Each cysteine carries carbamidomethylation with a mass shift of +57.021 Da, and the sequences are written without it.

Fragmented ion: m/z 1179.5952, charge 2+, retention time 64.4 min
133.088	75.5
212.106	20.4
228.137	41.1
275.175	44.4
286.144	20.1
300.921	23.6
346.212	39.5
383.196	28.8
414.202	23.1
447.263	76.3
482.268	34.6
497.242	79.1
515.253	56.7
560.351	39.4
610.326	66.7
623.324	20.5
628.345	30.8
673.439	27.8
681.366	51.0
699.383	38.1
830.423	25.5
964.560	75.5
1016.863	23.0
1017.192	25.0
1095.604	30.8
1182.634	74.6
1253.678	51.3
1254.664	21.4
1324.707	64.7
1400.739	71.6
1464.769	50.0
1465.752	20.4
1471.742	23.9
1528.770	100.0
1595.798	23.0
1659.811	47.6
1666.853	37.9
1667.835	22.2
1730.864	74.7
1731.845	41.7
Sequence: ADVQTIAMGM(ox)AASMGSFLLTAGAK (very high, 99%)
Mods: oxidation on M10 | Elemental formula: C100H168N26O33S3 | Precursor mass error: +14.0 ppm | Cleavages seen: 17 of 23 | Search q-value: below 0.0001 | Source protein: ATP-dependent Clp protease proteolytic subunit (clpP, A0A2R7ZYR3) | Residues: 86-109 | Organism: Carnobacterium divergens
Matched peaks:
133.088	75.5 [?]
212.106	20.4 [?]
228.137	41.1 [internal VQ]
275.175	44.4 [y3+]
286.144	20.1 [b3+]
300.921	23.6 [?]
346.212	39.5 [y4+]
383.196	28.8 [?]
414.202	23.1 [b4+]
447.263	76.3 [y5+]
482.268	34.6 [?]
497.242	79.1 [b5-H2O+]
515.253	56.7 [b5+]
560.351	39.4 [y6+]
610.326	66.7 [b6-H2O+]
623.324	20.5 [?]
628.345	30.8 [b6+]
673.439	27.8 [y7+]
681.366	51.0 [b7-H2O+]
699.383	38.1 [b7+]
830.423	25.5 [b8+]
964.560	75.5 [y10+]
1016.863	23.0 [?]
1017.192	25.0 [?]
1095.604	30.8 [y11+]
1182.634	74.6 [y12+]
1253.678	51.3 [y13+]
1254.664	21.4 [?]
1324.707	64.7 [y14+]
1400.739	71.6 [?]
1464.769	50.0 [y16-CH4SO+]
1465.752	20.4 [?]
1471.742	23.9 [y15+]
1528.770	100.0 [y16+]
1595.798	23.0 [?]
1659.811	47.6 [y17+]
1666.853	37.9 [y18-CH4SO+]
1667.835	22.2 [?]
1730.864	74.7 [y18+]
1731.845	41.7 [?]

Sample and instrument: Sample details: material: bacterial cells; medium: meat simulation medium; time: exponential growth phase. Protease for the digest: trypsin. Fragmentation: HCD; instrument: Q Exactive HF-X.